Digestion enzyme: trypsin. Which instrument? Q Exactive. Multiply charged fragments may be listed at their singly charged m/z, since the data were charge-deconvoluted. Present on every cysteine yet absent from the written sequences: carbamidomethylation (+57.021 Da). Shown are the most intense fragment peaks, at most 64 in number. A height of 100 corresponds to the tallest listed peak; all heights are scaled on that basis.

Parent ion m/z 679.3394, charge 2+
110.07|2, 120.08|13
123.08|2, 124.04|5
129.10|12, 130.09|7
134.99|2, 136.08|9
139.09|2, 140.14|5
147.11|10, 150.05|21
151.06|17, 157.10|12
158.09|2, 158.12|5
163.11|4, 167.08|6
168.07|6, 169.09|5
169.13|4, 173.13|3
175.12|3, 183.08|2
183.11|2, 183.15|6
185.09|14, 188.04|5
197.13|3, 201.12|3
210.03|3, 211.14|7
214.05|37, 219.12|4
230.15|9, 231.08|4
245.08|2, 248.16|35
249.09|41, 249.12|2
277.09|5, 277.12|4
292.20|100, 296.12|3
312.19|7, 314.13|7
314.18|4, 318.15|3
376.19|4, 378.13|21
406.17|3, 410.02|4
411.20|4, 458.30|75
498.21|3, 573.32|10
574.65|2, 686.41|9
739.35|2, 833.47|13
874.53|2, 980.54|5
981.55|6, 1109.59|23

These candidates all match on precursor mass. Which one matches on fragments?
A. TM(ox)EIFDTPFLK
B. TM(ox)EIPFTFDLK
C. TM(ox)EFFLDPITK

Selected: C, TM(ox)EFFLDPITK. The number of matched b and y ions is 5 for A, 5 for B and 10 for C.

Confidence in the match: 0.99
Peak annotations: {"120.08": "immonium F", "129.10": "y1-H2O", "130.09": "y1-NH3", "147.11": "y1", "183.15": "internal PI-CO", "185.09": "b2-CH4SO", "211.14": "internal PI", "230.15": "y2-H2O", "231.08": "b2-H2O", "248.16": "y2", "249.09": "b2", "277.09": "internal M(ox)E", "277.12": "internal EF", "312.19": "internal PIT", "314.13": "b3-CH4SO", "376.19": "internal FLD", "378.13": "b3", "458.30": "y4", "573.32": "y5", "686.41": "y6", "833.47": "y7", "980.54": "y8", "981.55": "y8 isotope", "1109.59": "y9"}